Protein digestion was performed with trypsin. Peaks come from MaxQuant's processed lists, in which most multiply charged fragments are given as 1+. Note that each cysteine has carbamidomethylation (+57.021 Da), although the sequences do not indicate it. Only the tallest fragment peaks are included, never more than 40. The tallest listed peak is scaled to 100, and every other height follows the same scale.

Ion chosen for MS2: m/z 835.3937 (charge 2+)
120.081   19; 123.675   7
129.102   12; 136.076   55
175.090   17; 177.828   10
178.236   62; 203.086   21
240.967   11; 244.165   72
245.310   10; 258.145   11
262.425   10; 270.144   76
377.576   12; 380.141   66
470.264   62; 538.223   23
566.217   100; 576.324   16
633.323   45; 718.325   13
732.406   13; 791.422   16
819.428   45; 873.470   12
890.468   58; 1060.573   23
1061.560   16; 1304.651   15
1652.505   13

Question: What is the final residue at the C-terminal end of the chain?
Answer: K, lysine.

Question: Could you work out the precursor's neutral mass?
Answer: (m/z − 1.00728) × 2 = 1668.773 Da.

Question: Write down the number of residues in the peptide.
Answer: Residues: 15.

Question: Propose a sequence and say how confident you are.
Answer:
1. MAYDEGLASVYPEPK (0.99)

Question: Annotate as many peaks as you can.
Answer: y1-18 = 129.102, imm(Y) = 136.076, a2 = 175.090, b2 = 203.086, y2 = 244.165, internal ASV = 258.145, y4 = 470.264, y5 = 633.323, y6 = 732.406, y7 = 819.428, y8 = 890.468, y10 = 1060.573, y12 = 1304.651

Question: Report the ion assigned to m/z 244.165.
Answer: For m/z 244.165, the assignment is y2: the last 2 residues (PK), charge 1+.

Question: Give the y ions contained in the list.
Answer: y2, y4, y5, y6, y7, y8, y10 and y12.

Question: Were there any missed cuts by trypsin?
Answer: No missed cleavages.

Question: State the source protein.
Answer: Malic enzyme (SFRICE_002061, A0A2H1V9X6, Spodoptera frugiperda), residues 561 to 575; the same sequence is also encoded elsewhere (other genes: 2).